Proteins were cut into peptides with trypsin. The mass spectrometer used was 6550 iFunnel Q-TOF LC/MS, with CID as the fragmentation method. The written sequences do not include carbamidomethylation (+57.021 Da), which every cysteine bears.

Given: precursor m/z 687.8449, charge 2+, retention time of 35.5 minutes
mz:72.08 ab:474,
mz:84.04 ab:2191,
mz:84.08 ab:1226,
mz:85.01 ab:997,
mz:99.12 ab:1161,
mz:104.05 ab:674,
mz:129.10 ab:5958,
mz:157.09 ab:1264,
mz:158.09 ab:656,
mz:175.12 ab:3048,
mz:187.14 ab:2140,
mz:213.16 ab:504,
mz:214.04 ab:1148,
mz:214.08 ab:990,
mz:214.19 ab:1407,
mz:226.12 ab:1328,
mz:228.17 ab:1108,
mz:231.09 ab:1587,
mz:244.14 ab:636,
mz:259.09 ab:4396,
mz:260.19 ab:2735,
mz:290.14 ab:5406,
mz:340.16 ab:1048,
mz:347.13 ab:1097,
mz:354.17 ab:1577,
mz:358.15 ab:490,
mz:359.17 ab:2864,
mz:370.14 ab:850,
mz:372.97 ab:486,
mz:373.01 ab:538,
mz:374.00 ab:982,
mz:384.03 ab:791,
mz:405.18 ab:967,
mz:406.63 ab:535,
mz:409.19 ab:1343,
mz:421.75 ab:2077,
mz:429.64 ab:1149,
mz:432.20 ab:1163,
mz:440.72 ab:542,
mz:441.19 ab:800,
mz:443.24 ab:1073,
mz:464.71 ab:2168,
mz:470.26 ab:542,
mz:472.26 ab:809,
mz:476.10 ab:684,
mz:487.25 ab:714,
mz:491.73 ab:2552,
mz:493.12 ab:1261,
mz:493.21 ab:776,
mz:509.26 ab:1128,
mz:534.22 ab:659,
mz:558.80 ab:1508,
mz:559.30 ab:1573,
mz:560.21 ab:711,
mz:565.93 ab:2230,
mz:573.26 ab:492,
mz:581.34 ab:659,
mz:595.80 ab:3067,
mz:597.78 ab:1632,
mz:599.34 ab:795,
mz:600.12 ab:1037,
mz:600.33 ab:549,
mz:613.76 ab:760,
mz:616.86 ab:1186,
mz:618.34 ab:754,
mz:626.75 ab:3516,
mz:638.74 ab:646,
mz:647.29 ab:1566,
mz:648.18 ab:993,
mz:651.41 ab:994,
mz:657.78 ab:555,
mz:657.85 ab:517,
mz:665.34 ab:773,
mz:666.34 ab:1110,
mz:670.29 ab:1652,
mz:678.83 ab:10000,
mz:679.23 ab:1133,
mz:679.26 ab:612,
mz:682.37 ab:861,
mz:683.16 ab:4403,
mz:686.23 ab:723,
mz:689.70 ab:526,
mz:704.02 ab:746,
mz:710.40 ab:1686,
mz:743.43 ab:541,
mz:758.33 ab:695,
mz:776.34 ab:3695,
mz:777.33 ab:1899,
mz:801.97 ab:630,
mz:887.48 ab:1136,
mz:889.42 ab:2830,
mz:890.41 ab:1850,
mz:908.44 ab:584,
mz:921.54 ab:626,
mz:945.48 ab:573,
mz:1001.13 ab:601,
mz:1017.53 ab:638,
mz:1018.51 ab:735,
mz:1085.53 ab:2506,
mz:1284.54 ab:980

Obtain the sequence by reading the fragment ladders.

The neutral mass calculated from the precursor m/z 687.8449 and charge 2+ is 1373.675 Da.

For the y series, read from the C-terminus and start from water plus a proton (19.018):
y1 175.12: +156.10 = R
y2 290.14: +115.02 = D
y3 405.18: +115.04 = D
y4 534.22: +129.04 = E
y5 647.29: +113.07 = L/I
y6 776.34: +129.05 = E
y7 889.42: +113.08 = L/I
y8 1017.53: +128.11 = K
From the final y ion to the whole peptide (MH+): 357.15 = a stretch of undetermined residues

We read the b series from the N-terminus, starting from a proton (1.007):
b2 259.09: +258.08 = perhaps E + E
b? 599.34: +340.25 = a stretch of undetermined residues
b? 1085.53: +486.19 = a stretch of undetermined residues
Delta (MH+ - H2O - last b): 271.14 = possibly D + R

Joining the ladders at b 259.09 and y 1017.53: 99.07 = V

These steps get as far as {258.08}VKLELEDDR, leaving the gaps open. Any L could be I.

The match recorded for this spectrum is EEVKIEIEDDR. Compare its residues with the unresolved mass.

- EE: calculated 258.085, observed 258.08
Calculated mass 1373.667 Da; observed 1373.675 Da.

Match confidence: firm
Matched peaks: immonium V at 72.08; immonium E-H2O at 84.04; immonium K-NH3 at 84.08; y1 at 175.12; a2 at 231.09; b2 at 259.09; y2 at 290.14; y3 at 405.18; y8^2+ at 509.26; y4 at 534.22; y9^2+ at 558.80; y9^2+ iso1 at 559.30; b5 at 599.34; y5 at 647.29; precursor-H2O^2+ at 678.83; y6-H2O at 758.33; y6 at 776.34; y7 at 889.42; y8 at 1017.53; b9 at 1085.53